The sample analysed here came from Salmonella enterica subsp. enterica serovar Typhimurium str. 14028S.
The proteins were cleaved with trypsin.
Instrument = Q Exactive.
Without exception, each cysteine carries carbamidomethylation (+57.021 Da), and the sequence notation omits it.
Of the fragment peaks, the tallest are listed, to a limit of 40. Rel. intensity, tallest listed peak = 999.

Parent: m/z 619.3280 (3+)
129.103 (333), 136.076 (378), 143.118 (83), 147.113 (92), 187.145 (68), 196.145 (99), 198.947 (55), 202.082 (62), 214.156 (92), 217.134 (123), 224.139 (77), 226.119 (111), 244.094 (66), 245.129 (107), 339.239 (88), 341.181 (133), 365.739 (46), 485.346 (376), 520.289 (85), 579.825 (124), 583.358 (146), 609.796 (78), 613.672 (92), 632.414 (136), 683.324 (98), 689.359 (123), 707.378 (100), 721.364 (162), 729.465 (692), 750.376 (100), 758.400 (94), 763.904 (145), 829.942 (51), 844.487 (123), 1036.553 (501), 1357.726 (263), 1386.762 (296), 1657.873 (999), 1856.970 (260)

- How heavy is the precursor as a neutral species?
  1854.962 Da, i.e. (m/z − 1.00728) × 3.

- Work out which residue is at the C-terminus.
  It is lysine (K).

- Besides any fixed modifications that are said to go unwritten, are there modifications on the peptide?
  None to report.

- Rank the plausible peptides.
  SNKPFFYQDPFPLKK
ID confidence: secure

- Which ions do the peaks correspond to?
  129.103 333 y1-18
136.076 378 immonium Y
143.118 83 unknown
147.113 92 y1
187.145 68 unknown
196.145 99 unknown
198.947 55 unknown
202.082 62 b2
214.156 92 unknown
217.134 123 unknown
224.139 77 unknown
226.119 111 unknown
244.094 66 unknown
245.129 107 unknown
339.239 88 internal PLK
341.181 133 unknown
365.739 46 unknown
485.346 376 y4
520.289 85 internal KPFF
579.825 124 unknown
583.358 146 internal PFPLK
609.796 78 unknown
613.672 92 unknown
632.414 136 y5
683.324 98 unknown
689.359 123 unknown
707.378 100 unknown
721.364 162 b6
729.465 692 y6
750.376 100 unknown
758.400 94 unknown
763.904 145 y12^2
829.942 51 unknown
844.487 123 y7
1036.553 501 unknown
1357.726 263 unknown
1386.762 296 unknown
1657.873 999 unknown
1856.970 260 unknown

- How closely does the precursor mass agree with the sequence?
  The expected m/z is 619.3296, making the error -2.5 ppm.